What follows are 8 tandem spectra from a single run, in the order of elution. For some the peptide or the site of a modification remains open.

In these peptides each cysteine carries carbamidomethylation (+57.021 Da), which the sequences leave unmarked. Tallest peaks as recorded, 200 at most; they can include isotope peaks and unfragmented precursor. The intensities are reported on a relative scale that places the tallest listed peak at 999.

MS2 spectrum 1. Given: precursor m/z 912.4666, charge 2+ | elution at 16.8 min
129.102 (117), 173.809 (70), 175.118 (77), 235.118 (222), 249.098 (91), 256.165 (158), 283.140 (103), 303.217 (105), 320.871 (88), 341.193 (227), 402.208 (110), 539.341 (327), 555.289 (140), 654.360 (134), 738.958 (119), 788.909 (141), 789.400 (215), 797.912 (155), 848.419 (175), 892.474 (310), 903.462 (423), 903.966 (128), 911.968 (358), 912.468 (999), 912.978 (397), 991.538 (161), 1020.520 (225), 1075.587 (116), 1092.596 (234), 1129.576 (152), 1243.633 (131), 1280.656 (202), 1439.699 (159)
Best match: AALESAGMTVHTDHVRK selected as M+1
Estimated confidence: 0.99
Bond coverage: 8 of 16
Fragment assignments:
y1-H2O	129.102
b3	256.165
y2	303.217
y4	539.341
y5	654.360
y7	892.474
parent-NH3²⁺	903.462
parent-NH3²⁺+i	903.966
parent²⁺	911.968
parent²⁺+i	912.468
parent²⁺+2i	912.978
y8	991.538
y9	1092.596
y11	1280.656

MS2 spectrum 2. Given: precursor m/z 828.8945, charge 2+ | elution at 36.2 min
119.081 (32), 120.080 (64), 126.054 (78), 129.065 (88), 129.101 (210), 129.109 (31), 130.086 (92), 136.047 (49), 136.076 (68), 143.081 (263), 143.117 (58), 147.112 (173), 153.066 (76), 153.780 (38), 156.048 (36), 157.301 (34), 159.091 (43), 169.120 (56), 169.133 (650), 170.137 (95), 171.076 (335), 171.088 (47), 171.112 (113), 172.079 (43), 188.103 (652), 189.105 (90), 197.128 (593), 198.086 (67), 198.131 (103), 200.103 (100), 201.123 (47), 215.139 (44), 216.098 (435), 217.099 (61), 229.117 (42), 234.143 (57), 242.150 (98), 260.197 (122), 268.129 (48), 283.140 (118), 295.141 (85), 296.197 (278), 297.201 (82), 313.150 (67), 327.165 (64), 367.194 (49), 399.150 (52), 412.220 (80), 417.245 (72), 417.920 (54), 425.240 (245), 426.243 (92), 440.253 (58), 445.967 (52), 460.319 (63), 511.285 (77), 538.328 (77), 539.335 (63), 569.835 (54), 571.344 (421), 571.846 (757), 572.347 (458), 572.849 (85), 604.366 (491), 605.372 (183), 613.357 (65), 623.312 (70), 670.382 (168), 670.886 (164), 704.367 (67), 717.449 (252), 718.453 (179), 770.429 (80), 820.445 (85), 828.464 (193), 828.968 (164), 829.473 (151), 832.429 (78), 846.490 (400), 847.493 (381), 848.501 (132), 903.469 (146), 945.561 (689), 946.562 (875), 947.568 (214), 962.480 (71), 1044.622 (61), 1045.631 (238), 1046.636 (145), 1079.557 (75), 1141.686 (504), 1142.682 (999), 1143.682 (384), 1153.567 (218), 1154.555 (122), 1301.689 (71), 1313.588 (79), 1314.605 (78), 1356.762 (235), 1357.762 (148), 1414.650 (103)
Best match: VAATCSYAQTWLER selected as M+1
Estimated confidence: 0.75
Alternatives: something unlisted, 0.25
Fragment assignments:
imm. Y	136.076
a2	143.117
imm. W	159.091
b2	171.112
b3	242.150
y3	417.245
y5	704.367
y6	832.429
y7	903.469
y9	1153.567
y10	1313.588
y11	1414.650

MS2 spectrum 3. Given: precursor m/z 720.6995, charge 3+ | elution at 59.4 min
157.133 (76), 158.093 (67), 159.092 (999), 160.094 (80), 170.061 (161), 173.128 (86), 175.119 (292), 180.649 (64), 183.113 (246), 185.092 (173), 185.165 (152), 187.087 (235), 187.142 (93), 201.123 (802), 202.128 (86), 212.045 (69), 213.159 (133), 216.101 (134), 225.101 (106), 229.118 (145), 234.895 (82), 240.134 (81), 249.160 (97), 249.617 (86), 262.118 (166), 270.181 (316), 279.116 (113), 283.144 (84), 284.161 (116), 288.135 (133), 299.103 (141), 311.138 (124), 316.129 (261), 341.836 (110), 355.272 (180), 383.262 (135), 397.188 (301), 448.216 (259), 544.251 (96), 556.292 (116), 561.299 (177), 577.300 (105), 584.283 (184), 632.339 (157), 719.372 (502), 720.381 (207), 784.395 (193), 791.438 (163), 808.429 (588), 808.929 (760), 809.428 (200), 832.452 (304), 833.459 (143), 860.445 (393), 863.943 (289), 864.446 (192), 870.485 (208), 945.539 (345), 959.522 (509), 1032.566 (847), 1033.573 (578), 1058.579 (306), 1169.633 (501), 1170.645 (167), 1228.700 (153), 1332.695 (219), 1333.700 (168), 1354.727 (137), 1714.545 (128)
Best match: EVWEPSVYHSLLSALSADR selected as M+1
Estimated confidence: 0.99
Bond coverage: 11 of 18
Fragment assignments:
y1-NH3	158.093
imm. W	159.092
imm. W+i	160.094
y1	175.119
PS internal	185.092
a2	201.123
a2+i	202.128
y4-NH3²⁺	216.101
HS internal	225.101
b2	229.118
PSV internal	284.161
WE-CO internal	288.135
WE internal	316.129
b3-H2O	397.188
y4	448.216
y5	561.299
PSVYH internal	584.283
y6	632.339
y15²⁺	808.429
y15²⁺+i	808.929
y15²⁺+2i	809.428
y8	832.452
y8+i	833.459
y16-H2O²⁺	863.943
y16-H2O²⁺+i	864.446
y9	945.539
y10	1032.566
y10+i	1033.573
y11	1169.633
y11+i	1170.645
y12	1332.695
y12+i	1333.700

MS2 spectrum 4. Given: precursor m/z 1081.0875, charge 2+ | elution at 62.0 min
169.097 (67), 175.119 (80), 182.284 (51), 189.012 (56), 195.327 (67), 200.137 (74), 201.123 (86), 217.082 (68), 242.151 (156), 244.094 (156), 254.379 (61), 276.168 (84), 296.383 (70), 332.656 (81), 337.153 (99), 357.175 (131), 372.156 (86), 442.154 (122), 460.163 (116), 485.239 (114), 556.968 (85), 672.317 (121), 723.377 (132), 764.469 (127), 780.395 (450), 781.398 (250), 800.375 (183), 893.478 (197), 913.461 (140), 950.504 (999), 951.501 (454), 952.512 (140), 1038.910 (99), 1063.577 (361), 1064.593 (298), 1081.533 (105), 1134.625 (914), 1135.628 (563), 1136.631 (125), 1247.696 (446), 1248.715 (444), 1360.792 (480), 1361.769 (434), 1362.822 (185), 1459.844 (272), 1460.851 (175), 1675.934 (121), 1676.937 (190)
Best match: IQDQSEVLIAIGIGGSYLGAR selected as M+1
Estimated confidence: 0.99
Bond coverage: 13 of 20
Fragment assignments:
y1	175.119
SE internal	217.082
b2	242.151
QD internal	244.094
b3	357.175
DQSE internal	460.163
b4	485.239
y7	723.377
y8	780.395
y8+i	781.398
b7	800.375
y9	893.478
b8	913.461
y10	950.504
y10+i	951.501
y10+2i	952.512
y11	1063.577
y12	1134.625
y12+i	1135.628
y12+2i	1136.631
y13	1247.696
y14	1360.792
y15	1459.844
y15+i	1460.851
y17	1675.934
y17+i	1676.937

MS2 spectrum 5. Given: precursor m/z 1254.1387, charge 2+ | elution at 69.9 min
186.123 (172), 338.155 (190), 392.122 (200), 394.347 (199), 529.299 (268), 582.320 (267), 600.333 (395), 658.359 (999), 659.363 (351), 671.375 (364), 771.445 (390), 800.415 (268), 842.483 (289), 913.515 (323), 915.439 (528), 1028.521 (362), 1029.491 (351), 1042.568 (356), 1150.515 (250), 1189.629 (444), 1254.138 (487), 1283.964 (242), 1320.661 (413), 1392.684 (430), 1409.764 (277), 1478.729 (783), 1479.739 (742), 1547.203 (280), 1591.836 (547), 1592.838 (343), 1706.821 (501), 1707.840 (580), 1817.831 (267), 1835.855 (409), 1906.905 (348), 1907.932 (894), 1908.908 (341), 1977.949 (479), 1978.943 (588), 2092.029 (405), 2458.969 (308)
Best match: GKETLAAEDISAMFEAAIGGIQQR selected as M+1
Estimated confidence: 0.99
Bond coverage: 14 of 23
Fragment assignments:
b2	186.123
b5	529.299
b6-H2O	582.320
b6	600.333
y6	658.359
y6+i	659.363
b7	671.375
y7	771.445
b8	800.415
y8	842.483
y9	913.515
b9	915.439
b10	1028.521
y10	1042.568
y11	1189.629
y12	1320.661
y14	1478.729
y14+i	1479.739
y15	1591.836
y15+i	1592.838
y16	1706.821
y17	1835.855
y18	1906.905
y19	1977.949
y19+i	1978.943

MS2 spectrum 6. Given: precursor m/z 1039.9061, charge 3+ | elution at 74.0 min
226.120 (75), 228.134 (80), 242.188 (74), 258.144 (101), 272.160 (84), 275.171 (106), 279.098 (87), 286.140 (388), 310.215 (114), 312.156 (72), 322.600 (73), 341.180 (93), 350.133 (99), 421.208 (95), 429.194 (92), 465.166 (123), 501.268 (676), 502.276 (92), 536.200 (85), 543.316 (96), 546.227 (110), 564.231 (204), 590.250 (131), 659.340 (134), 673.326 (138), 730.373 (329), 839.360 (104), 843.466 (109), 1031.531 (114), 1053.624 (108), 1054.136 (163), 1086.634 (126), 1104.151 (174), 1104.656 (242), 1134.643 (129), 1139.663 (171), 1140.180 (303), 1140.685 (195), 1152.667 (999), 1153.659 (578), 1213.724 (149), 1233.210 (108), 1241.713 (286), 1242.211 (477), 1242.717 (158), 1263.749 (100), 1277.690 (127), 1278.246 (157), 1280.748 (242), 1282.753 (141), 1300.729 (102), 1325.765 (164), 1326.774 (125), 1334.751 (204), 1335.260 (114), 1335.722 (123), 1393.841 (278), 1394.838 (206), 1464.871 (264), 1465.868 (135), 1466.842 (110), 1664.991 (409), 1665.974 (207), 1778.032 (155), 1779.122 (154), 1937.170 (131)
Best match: VGEYDAGFATGLSAISLALKPVLIAGTPEQK selected as M+1
Estimated confidence: 0.99
Bond coverage: 18 of 30
Fragment assignments:
LK internal	242.188
a3	258.144
TGL internal	272.160
y2	275.171
YD internal	279.098
b3	286.140
GEY internal	350.133
y4	501.268
y4+i	502.276
b5-H2O	546.227
b5	564.231
y6	659.340
y7	730.373
b8	839.360
y8	843.466
b21²⁺	1031.531
y21²⁺	1053.624
y22²⁺	1104.151
y22²⁺+i	1104.656
y11-H2O	1134.643
y23²⁺	1139.663
y11	1152.667
y25-NH3²⁺	1233.210
y25²⁺	1241.713
y25²⁺+i	1242.211
y25²⁺+2i	1242.717
y12-NH3	1263.749
y12	1280.748
y27-H2O²⁺	1325.765
y27²⁺	1334.751
y27²⁺+i	1335.260
y13	1393.841
y13+i	1394.838
y14	1464.871
y14+i	1465.868
y16	1664.991

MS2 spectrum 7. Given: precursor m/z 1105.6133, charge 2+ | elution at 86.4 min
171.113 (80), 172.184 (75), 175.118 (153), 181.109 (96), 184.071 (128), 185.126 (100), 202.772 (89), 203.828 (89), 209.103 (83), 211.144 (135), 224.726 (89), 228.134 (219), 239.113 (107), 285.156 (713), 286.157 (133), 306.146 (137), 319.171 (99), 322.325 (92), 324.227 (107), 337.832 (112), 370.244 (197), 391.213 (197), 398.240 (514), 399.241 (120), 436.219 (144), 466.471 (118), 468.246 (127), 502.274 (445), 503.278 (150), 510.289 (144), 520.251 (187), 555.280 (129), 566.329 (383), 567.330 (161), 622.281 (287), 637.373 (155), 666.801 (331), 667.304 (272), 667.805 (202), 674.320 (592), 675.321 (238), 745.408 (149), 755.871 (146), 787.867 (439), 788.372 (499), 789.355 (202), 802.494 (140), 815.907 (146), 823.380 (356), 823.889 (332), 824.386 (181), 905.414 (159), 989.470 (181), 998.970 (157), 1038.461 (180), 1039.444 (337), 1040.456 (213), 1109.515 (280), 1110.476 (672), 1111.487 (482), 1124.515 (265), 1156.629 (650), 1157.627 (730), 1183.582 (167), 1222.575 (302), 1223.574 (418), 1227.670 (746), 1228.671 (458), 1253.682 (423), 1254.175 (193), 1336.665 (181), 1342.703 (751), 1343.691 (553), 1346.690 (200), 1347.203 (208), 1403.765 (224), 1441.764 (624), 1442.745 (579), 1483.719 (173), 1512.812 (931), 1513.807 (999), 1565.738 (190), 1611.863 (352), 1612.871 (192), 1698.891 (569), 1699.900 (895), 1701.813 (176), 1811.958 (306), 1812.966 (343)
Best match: GINIISVAVDAPQEVISALSGR selected as M+1
Estimated confidence: 0.99
Bond coverage: 13 of 21
Fragment assignments:
b2	171.113
y1	175.118
b3	285.156
b3+i	286.157
y3	319.171
a4	370.244
b4	398.240
b4+i	399.241
y8	802.494
y11	1156.629
y11+i	1157.627
y12	1227.670
y12+i	1228.671
y13	1342.703
y14	1441.764
y15	1512.812
y15+i	1513.807
y16	1611.863
y16+i	1612.871
y17	1698.891
y17+i	1699.900
y18	1811.958
y18+i	1812.966

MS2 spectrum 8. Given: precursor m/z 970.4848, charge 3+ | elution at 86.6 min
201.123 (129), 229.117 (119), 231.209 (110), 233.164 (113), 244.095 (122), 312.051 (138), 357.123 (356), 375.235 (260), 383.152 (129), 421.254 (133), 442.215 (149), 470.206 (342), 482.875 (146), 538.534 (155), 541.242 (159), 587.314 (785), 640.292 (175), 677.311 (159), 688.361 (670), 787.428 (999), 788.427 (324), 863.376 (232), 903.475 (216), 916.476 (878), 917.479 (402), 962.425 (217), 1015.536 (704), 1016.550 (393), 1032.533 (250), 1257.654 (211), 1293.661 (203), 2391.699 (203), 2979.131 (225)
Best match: IFSLEEALEFIEDDELVEVTPDSIR selected as M+1
Estimated confidence: 0.90
Bond coverage: 9 of 24
Fragment assignments:
SL internal	201.123
VE internal	229.117
a2	233.164
y3	375.235
y5	587.314
y6	688.361
y7	787.428
y7+i	788.427
b8	903.475
y8	916.476
y8+i	917.479
y9	1015.536
b9	1032.533
y11	1257.654

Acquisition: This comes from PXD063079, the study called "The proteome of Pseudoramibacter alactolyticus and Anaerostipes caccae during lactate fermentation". The study's record names Anaerostipes caccae and Pseudoramibacter alactolyticus. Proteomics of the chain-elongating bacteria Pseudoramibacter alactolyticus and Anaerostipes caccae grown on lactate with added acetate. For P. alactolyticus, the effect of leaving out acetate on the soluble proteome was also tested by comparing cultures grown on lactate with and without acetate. Sample details: material: cells; time: mid-exponential phase. The digestion used trypsin. MS2 spectra: HCD, acquired on Q Exactive.